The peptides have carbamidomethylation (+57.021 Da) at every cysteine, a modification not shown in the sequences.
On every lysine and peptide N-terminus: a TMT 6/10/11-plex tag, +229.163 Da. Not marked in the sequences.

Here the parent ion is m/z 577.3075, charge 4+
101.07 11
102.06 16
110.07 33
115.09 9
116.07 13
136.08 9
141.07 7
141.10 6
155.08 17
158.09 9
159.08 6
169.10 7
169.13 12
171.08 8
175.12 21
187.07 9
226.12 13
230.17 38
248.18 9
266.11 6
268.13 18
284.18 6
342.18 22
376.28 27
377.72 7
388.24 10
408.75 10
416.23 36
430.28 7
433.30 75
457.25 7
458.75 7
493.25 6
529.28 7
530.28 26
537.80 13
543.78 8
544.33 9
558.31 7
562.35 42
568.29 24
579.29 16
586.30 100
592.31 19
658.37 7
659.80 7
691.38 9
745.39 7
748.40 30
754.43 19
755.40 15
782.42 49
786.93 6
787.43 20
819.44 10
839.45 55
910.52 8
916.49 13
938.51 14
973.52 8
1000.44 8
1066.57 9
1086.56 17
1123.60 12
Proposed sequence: GEP[Oxidation]GPVGVQGPP[Oxidation]GPAGEEGK (90%)
Mods: oxidation on P3 and oxidation on P12; Error: +2.3 ppm; Matched intensity: 71%; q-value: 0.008; Source protein: Collagen alpha-1(I) chain (COL1A1, P02452); Location: 449-468; Protein's organism: Homo sapiens; Residues the ladder does not order: G1-E2, P5-V6
Fragment matches:
Imm-Q	101.07
Imm-E	102.06
int PA-CO	141.10
int GP	155.08
int GE-CO	159.08
int PA	169.10
int P[Oxidation]G	171.08
int GE	187.07
int GPA	226.12
whole tag	230.17
int P[Oxidation]GP	268.13
y1	376.28
a2	388.24
b2	416.23
y2	433.30
y7²⁺	458.75
b3	529.28
y9²⁺	543.78
y3-H2O	544.33
a4	558.31
y3	562.35
b4-H2O	568.29
b4	586.30
y10²⁺	592.31
y4	691.38
y5	748.40
a6	754.43
b6	782.42
y6	819.44
b7	839.45
a8	910.52
y7	916.49
b8	938.51
y8	973.52
b9	1066.57
y9	1086.56
b10	1123.60

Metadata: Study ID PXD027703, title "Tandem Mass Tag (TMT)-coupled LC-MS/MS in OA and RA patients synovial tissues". The sample was obtained from Homo sapiens. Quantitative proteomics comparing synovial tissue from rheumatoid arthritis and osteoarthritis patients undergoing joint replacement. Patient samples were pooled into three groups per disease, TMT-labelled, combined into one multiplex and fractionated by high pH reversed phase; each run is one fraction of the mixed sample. Recorded for this sample: run type: fraction series; material: synovial tissue; mixed groups: rheumatoid arthritis pools and osteoarthritis pools; extract: high pH reversed-phase peptide fraction. Proteins were proteolysed with trypsin. Fragment spectra were generated by HCD and measured on Q Exactive.